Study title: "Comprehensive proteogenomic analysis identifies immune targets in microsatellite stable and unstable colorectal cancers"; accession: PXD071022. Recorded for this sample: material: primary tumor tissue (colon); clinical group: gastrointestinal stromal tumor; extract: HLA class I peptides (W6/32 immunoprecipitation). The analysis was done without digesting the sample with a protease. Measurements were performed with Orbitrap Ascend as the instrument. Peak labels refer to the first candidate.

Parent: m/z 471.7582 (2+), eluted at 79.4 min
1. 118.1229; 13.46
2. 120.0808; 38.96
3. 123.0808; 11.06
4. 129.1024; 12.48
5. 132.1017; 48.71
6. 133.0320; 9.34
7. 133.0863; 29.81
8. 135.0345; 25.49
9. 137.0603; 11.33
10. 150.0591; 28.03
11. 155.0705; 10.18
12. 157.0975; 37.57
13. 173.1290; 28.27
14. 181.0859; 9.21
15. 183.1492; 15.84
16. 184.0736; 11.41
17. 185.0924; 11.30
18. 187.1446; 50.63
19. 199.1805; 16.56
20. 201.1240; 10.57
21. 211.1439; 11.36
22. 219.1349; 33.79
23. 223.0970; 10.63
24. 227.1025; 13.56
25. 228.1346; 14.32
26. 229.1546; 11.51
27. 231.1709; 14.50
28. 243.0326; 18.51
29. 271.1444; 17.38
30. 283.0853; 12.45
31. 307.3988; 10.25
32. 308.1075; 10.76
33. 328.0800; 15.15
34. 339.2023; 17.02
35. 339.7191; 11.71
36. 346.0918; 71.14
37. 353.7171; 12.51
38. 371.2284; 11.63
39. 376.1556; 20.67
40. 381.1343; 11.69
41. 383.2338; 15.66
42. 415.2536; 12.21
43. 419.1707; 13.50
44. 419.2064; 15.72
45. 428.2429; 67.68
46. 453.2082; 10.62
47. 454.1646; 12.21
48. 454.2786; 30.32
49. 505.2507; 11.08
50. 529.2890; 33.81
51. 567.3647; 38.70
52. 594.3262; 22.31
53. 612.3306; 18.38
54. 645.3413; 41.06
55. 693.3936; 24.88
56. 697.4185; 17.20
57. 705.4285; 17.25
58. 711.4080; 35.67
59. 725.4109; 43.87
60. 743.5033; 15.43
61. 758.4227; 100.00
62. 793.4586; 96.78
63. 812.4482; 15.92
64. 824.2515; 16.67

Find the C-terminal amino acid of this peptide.
It is methionine (M).

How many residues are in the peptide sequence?
8 residues.

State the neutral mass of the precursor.
Taking the proton mass 1.00728 off the m/z and then multiplying by 2 gives 941.502 Da.

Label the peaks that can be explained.
150.06 y1; 376.16 y3; 645.34 y5; 758.42 y6; 428.24 y7++; 185.09 b2; 454.28 b4; 567.36 b5; 793.46 b7; 157.10 a2

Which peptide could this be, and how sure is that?
SPIRLPEM
Reliability: 0.99